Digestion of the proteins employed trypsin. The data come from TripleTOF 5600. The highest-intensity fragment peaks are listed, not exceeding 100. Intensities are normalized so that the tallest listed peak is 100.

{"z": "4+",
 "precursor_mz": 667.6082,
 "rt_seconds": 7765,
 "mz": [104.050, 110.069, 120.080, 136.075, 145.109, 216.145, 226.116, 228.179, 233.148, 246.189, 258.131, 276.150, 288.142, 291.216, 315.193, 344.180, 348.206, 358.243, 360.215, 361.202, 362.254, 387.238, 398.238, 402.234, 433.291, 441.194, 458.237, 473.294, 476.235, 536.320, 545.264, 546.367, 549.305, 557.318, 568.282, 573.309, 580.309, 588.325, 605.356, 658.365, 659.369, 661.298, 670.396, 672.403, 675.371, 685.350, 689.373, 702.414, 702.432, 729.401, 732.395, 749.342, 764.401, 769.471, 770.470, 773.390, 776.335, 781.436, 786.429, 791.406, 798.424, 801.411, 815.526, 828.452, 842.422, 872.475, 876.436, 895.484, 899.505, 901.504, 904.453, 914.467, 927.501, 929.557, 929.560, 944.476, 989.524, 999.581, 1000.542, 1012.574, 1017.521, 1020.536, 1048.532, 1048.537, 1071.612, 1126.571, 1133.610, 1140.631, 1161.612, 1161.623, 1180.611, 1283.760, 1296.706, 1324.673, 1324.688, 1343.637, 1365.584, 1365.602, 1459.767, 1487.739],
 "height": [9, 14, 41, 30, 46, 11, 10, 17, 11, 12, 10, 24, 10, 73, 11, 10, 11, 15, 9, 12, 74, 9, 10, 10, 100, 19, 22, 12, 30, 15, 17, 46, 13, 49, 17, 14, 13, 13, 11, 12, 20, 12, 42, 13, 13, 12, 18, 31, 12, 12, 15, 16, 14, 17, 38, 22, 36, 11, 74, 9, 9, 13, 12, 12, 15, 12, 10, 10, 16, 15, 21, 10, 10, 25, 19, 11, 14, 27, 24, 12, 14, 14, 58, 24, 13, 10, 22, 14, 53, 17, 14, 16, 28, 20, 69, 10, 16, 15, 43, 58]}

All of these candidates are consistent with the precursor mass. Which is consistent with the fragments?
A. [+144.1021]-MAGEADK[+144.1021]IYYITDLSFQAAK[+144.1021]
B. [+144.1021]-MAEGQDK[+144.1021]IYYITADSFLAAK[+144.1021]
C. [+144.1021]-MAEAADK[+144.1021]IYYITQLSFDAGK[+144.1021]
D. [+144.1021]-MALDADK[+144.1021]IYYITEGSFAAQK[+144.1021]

Selected: B, [+144.1021]-MAEGQDK[+144.1021]IYYITADSFLAAK[+144.1021].

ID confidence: confident
Fragment assignments: imm M (104.050) | imm F (120.080) | imm Y (136.075) | tag ion (145.109) | b1+ (276.150) | y1+ (291.216) | y2+ (362.254) | y3+ (433.291) | b3+ (476.235) | y4+ (546.367) | GQDK[+144.1021] internal (573.309) | b5+ (661.298) | b6+ (776.335) | b12-H2O++ (842.422) | y7+ (895.484) | b14++ (944.476) | a7+ (1020.536) | b7+ (1048.532) | b8+ (1161.623) | b19-NH3++ (1180.611) | b9+ (1324.688) | b10+ (1487.739)